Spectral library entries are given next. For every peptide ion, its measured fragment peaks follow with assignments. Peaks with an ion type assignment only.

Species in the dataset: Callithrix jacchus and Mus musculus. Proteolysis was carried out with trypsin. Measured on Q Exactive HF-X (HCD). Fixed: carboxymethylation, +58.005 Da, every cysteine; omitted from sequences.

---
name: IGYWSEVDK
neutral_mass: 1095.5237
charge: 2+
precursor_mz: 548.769
masses: [84.045, 84.081, 86.097, 102.055, 129.102, 130.086, 136.075, 143.118, 147.112, 159.091, 171.112, 189.087, 201.123, 217.080, 229.117, 577.281, 763.364, 983.441]
heights: [8, 11, 100, 7, 31, 4, 33, 5, 9, 4, 7, 3, 10, 5, 5, 7, 6, 5]
assignment: ["imm E-18", "imm K-17", "imm L/I", "imm E", "y1-18", "y1-17", "imm Y", "a2", "y1", "imm W", "b2", "internal SE-28", "internal EV-28", "internal SE", "internal EV", "y5", "y6", "y8"]
Reliability: confident

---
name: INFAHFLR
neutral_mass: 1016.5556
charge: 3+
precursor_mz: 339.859
masses: [86.097, 87.055, 110.071, 120.081, 158.093, 175.118, 209.103, 234.123, 262.117, 286.669, 288.202, 333.156, 356.172, 417.263, 435.272, 572.328, 643.369]
heights: [100, 2, 14, 25, 2, 9, 3, 13, 3, 3, 4, 2, 2, 2, 10, 10, 9]
assignment: ["imm L/I", "imm N", "imm H", "imm F", "y1-17", "y1", "internal AH", "internal NF-28", "internal NF", "y4(2+)", "y2", "internal NFA", "internal FAH", "y3-18", "y3", "y4", "y5"]
Reliability: confident

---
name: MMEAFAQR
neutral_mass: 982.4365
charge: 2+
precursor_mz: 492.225
masses: [84.045, 101.071, 102.055, 104.053, 120.081, 175.119, 235.093, 263.088, 521.283, 592.321, 721.363]
heights: [53, 32, 41, 100, 52, 81, 68, 24, 27, 47, 66]
assignment: ["imm E-18", "imm Q", "imm E", "imm M", "imm F", "y1", "a2", "b2", "y4", "y5", "y6"]
Reliability: confident

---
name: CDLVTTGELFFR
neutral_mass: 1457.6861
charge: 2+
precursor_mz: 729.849
masses: [102.055, 120.081, 175.121, 277.048, 390.132, 429.233, 582.334, 768.405, 869.450, 970.496, 1069.569]
heights: [21, 37, 16, 100, 49, 14, 11, 33, 26, 92, 23]
assignment: ["imm E", "imm F", "y1", "b2", "b3", "internal DLVT", "y4", "y6", "y7", "y8", "y9"]
Reliability: confident